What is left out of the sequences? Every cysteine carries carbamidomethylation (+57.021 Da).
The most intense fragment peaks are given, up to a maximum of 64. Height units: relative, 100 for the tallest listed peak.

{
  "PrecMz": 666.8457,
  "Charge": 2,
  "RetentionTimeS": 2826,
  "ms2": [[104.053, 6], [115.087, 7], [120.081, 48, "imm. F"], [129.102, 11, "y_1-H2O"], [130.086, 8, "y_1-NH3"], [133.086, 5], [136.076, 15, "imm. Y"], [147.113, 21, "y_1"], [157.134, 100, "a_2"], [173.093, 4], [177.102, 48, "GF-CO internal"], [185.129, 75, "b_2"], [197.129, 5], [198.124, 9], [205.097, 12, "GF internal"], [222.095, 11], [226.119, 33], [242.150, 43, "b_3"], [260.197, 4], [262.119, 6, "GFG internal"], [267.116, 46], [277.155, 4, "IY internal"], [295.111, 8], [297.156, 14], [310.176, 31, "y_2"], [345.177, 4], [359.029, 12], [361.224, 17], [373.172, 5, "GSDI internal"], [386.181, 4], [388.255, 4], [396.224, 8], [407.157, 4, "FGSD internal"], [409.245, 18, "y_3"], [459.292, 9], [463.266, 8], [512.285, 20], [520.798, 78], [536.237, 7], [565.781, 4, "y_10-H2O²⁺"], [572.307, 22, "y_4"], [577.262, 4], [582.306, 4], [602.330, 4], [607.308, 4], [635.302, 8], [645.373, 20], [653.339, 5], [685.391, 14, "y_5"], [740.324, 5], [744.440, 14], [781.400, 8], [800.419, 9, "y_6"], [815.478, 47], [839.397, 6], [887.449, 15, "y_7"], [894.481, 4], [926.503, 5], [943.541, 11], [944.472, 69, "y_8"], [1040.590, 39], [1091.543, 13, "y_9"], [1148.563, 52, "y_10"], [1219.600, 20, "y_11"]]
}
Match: LAGFGSDIYVYK, 0.99
Elemental formula: C64H93N13O18
Mass error: +0.5 ppm
Intensity explained: 57%
Source protein: Slr0664 protein (slr0664, P74581)
Position in protein: 51-62
Protein's organism: Synechocystis sp.

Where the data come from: Organism: Synechocystis sp. PCC 6803 substr. GT-I. Sample details: strain: PCC 6803 substrain GT-I; material: cells; medium: BG-11; setting: turbidostat photobioreactor, artificial day-night light regime, 7% CO2. Protease for the digest: trypsin. Fragmentation by HCD; spectra measured on Q Exactive HF.